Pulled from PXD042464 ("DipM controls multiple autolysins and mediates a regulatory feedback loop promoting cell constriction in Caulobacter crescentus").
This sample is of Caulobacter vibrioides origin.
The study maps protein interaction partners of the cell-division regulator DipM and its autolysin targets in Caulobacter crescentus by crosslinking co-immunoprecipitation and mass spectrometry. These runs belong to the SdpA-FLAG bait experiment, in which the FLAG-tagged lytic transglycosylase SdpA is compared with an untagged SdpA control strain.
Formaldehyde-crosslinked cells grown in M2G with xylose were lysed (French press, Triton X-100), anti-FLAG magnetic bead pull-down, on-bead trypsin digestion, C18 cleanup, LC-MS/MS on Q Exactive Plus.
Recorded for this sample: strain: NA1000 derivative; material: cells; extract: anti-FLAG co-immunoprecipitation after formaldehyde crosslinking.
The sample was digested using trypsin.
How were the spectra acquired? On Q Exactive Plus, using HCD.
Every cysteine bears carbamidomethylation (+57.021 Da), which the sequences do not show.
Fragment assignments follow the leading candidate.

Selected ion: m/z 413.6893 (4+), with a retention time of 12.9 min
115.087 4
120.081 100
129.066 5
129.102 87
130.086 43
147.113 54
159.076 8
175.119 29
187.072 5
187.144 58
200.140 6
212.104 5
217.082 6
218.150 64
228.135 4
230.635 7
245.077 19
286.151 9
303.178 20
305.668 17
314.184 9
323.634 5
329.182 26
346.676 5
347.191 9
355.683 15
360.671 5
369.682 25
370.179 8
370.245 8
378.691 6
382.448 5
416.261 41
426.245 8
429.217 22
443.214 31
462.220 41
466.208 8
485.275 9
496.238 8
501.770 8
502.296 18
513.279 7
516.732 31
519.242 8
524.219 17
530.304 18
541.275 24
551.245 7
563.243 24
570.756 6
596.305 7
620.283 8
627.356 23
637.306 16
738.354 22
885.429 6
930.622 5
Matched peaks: 120.081 -> F immonium, 129.102 -> y1-H2O, 130.086 -> y1-NH3, 147.113 -> y1, 159.076 -> int SA, 187.072 -> int AD, 187.144 -> a2, 200.140 -> y2-H2O, 217.082 -> int DE-CO, 218.150 -> y2, 245.077 -> int DE, 329.182 -> y3-H2O, 347.191 -> y3, 360.671 -> b6-H2O++, 369.682 -> b6++, 443.214 -> b7++, 462.220 -> y4, 516.732 -> b8++, 524.219 -> int DRDH, 551.245 -> b9-H2O++, 620.283 -> y6, 738.354 -> b6, 885.429 -> b7
Suggested sequence: TLDRDHFM(+15.99)SADEAK
Est. probability: 0.99
Modifications: oxidation on M8 | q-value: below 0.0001 | Taxon: Caulobacter vibrioides | Precursor neutral mass: 1650.728 Da | Residues whose order the peaks leave open: T1-H6, S9-A10